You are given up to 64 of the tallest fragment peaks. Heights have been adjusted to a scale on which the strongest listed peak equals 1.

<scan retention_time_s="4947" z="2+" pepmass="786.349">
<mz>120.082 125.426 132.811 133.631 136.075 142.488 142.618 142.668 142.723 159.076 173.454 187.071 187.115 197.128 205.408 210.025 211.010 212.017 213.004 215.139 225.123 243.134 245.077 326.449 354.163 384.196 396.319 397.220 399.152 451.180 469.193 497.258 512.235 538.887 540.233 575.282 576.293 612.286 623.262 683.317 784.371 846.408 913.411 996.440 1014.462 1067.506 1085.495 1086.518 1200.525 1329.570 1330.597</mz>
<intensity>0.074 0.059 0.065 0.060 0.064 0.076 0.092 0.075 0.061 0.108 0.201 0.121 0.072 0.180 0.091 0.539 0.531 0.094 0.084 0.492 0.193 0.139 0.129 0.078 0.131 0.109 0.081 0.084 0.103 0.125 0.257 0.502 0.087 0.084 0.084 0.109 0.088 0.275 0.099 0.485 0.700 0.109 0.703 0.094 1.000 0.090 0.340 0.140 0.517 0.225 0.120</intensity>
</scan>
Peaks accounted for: y4 at 497.258, y5 at 612.286, y6 at 683.317, y7 at 784.371, y8 at 913.411, y9 at 1014.462, y10 at 1085.495, y11 at 1200.525, y12 at 1329.570, b2 at 243.134, y9-H2O at 996.440, b2-H2O at 225.123, b3-H2O at 354.163, b4-H2O at 469.193, b5-H2O at 540.233, a2 at 215.139, int DA-CO at 159.076, int DA at 187.071, int ED at 245.077
Suggested sequence: ELEDATETADAMNR[Label:13C(6)] (99%)
Modified residues: a heavy SILAC label on R14 | Elemental formula: C55[13C]6H100N18O28S | Calculated mass: 1570.6876 Da | Bond coverage: 9 of 13 | Protein: Myosin-9 (MYH9, P35579) | Neutral mass: 1570.683 Da

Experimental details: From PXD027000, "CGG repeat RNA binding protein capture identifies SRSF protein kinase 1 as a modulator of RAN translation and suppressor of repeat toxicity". This one is from Homo sapiens. The sample: strain: HEK293T; material: cells; extract: FLAG pull-down of PP7-tagged RNA. The peptides result from digestion with trypsin. Acquired on Orbitrap Fusion with HCD.